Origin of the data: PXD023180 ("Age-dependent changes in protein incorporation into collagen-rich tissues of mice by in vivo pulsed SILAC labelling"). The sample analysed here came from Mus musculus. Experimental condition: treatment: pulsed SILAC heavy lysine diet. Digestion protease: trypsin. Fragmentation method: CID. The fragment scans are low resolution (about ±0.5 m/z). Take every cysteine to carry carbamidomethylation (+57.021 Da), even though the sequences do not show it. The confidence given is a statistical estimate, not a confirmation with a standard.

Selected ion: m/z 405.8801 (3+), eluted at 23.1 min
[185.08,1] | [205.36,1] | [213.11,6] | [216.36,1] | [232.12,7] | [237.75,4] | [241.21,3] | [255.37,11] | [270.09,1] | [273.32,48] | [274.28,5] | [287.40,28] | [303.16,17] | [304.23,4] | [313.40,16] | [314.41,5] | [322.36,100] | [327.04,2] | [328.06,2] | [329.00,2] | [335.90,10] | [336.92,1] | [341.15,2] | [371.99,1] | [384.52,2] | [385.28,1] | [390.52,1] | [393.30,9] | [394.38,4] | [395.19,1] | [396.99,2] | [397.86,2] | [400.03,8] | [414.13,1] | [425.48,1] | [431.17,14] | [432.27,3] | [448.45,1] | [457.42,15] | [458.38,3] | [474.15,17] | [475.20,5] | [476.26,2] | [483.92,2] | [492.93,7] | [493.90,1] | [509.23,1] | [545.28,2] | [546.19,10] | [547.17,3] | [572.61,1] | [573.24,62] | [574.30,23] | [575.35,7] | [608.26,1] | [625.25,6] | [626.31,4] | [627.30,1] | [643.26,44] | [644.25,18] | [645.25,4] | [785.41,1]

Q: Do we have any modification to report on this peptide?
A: Yes: oxidation on M4.

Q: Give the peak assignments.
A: 232.12 y2, 237.75 b4++, 273.32 y5++, 287.40 b5++, 303.16 y3, 322.36 y6++, 335.90 b6++, 393.30 b7++, 431.17 y4, 432.27 y4 isotope, 457.42 b8++, 474.15 b4, 475.20 b4 isotope, 492.93 b9++, 546.19 y5, 547.17 y5 isotope, 573.24 b5, 574.30 b5 isotope, 625.25 y6-H2O, 643.26 y6, 644.25 y6 isotope

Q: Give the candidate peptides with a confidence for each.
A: IRGM(+15.99)VPDQAGR (prob. 99%)